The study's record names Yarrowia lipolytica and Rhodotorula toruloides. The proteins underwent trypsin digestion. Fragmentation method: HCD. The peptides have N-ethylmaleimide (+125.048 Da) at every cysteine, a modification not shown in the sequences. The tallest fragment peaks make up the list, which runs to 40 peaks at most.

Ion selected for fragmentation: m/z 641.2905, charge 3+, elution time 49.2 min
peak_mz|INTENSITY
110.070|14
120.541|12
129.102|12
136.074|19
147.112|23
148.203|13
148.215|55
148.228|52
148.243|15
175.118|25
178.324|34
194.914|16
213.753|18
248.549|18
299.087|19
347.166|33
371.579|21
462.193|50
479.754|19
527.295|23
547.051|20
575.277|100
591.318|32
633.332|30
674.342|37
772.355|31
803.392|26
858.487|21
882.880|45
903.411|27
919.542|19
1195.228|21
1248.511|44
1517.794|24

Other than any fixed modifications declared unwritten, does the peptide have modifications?
The answer is no.

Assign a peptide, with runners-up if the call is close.
VTHFETGMSEEVIDGDR
Estimated confidence: 99%

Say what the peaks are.
175.118 (y(1)), 347.166 (y(3)), 462.193 (y(4)), 575.277 (y(5)), 674.342 (y(6)), 803.392 (y(7)), 772.355 (b(7)), 903.411 (b(8)), 1248.511 (b(11)), 110.070 (immonium H)

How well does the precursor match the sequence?
The mass error is -1.4 ppm, as the calculated m/z is 641.2914.

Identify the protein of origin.
DNA damage-binding protein CMR1 (FGENESH: predicted gene_7.409, A0A0K3CGR6, Rhodotorula toruloides), residues 1322 to 1338; number of other genes with the same peptide: 2.

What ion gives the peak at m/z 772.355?
The identity of the m/z 772.355 peak is b(7): the first 7 residues (VTHFETG), charge 1+.